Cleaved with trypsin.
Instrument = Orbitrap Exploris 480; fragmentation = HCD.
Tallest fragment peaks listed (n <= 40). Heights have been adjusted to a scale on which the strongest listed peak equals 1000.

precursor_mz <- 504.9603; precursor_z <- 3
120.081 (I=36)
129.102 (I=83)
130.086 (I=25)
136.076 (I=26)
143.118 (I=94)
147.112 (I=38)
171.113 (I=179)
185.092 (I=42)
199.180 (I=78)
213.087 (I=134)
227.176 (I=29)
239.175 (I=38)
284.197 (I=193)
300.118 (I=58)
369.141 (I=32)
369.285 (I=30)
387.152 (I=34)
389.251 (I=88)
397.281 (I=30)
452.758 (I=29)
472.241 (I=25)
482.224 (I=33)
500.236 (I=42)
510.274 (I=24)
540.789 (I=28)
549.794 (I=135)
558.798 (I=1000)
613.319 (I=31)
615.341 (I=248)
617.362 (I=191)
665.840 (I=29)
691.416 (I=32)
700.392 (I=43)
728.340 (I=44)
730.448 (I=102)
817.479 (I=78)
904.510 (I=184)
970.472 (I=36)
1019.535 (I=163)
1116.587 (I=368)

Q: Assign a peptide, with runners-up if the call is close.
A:
  LGILPDSSLIDNKK 99%

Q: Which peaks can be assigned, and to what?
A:
- y1-H2O, 129.102
- y1-NH3, 130.086
- a2, 143.118
- y1, 147.112
- b2, 171.113
- PD-CO internal, 185.092
- IL-CO internal, 199.180
- PD internal, 213.087
- IL internal, 227.176
- b3, 284.197
- PDS internal, 300.118
- a4, 369.285
- PDSS internal, 387.152
- y3, 389.251
- b4, 397.281
- y8²⁺, 452.758
- PDSSL internal, 500.236
- y9²⁺, 510.274
- y10-H2O²⁺, 549.794
- y10²⁺, 558.798
- PDSSLI internal, 613.319
- y11²⁺, 615.341
- y5, 617.362
- y13²⁺, 700.392
- y6, 730.448
- y7, 817.479
- y8, 904.510
- y9, 1019.535
- y10, 1116.587

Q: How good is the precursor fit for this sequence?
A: That is an error of +2.1 ppm, since the calculated m/z is 504.9592.

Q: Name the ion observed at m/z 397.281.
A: m/z 397.281 is b4: the first 4 residues (LGIL), charge 1+.

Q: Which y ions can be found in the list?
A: y1, y3, y5, y6, y7, y8, y9, y10, y11 and y13.

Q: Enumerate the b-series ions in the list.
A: b2, b3 and b4.